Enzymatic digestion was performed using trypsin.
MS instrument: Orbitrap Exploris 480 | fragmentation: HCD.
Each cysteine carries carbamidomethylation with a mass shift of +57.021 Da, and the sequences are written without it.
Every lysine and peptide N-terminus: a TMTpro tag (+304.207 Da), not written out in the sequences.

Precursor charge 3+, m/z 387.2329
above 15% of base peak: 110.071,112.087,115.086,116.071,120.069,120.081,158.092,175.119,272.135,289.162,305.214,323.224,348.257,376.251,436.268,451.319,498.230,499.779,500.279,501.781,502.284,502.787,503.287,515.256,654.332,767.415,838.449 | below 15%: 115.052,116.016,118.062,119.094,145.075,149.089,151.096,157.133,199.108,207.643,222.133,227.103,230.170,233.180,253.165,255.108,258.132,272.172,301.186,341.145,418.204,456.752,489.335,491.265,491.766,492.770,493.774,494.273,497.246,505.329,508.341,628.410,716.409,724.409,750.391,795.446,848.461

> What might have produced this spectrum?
{"AIRPENR": 0.99}

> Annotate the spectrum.
y1+ = 175.119, y2+ = 289.162, y3+ = 418.204, y4+ = 515.256, y4++ = 258.132, b1+ = 376.251, b2+ = 489.335, b3++ = 323.224, b5++ = 436.268, y1-NH3+ = 158.092, y2-NH3+ = 272.135, y4-H2O+ = 497.246, y4-NH3+ = 498.230, y5-NH3+ = 654.332, y6-NH3+ = 767.415, b3-NH3+ = 628.410, a1+ = 348.257, int(PE-CO) = 199.108, int(PE) = 227.103, int(PEN) = 341.145, R-NH3 immonium = 112.087, intact tag = 305.214